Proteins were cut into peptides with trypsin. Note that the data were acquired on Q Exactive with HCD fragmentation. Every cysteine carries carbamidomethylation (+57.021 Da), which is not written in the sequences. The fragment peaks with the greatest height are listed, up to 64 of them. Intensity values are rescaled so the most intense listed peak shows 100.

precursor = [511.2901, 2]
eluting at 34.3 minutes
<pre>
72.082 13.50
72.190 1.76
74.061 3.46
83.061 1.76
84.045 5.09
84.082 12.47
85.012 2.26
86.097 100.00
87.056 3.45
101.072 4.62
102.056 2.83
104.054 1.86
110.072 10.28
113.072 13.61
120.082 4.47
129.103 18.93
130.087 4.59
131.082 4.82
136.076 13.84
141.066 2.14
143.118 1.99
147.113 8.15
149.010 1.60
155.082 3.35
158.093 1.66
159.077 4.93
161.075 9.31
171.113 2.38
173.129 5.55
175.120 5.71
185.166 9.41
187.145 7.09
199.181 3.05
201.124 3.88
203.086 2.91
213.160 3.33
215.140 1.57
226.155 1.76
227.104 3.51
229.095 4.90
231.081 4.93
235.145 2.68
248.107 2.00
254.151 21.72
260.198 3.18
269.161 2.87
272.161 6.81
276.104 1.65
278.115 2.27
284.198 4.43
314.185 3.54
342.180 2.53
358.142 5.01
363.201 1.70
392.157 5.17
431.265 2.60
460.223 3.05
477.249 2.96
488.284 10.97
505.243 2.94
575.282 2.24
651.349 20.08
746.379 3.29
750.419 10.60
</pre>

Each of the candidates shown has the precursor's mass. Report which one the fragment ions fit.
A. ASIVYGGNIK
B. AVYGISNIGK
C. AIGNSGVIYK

Final answer: A, ASIVYGGNIK. Matches (b and y ions) = 8 for A, 3 for B and 1 for C.

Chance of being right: 0.99
Matched peaks: imm(V) at 72.082, imm(K-NH3) at 84.082, imm(L/I) at 86.097, imm(N) at 87.056, y1-H2O at 129.103, y1-NH3 at 130.087, a2 at 131.082, imm(Y) at 136.076, b2-H2O at 141.066, y1 at 147.113, b2 at 159.077, internal-SI-CO at 173.129, internal-IV-CO at 185.166, internal-SI at 201.124, internal-IV at 213.160, internal-GGN at 229.095, b3-H2O at 254.151, y2 at 260.198, b3 at 272.161, internal-YGG at 278.115, internal-GGNI at 342.180, internal-YGGN at 392.157, y4 at 431.265, y5 at 488.284, y6 at 651.349, y7 at 750.419